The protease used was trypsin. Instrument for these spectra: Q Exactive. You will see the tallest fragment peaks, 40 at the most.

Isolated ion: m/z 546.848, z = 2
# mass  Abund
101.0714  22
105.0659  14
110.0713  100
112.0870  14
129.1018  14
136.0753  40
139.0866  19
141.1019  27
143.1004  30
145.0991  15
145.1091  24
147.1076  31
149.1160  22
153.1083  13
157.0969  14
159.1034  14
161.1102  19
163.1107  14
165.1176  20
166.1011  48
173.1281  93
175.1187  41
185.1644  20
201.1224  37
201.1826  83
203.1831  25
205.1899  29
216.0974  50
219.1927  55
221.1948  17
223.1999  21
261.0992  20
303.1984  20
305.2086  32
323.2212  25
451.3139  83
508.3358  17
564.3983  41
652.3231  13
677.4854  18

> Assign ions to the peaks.
451.3139 (y1); 564.3983 (y2); 677.4854 (y3); 201.1224 (b2); 173.1281 (a2); 101.0714 (Q immonium)

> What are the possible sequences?
SLQSLLK(+304.21)
How sure: 95%

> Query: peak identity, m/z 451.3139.
The peak at m/z 451.3139 is the ion y1, which here means the last residue (K), charge 1+.

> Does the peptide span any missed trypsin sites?
The peptide contains none.

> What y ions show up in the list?
y1, y2 and y3.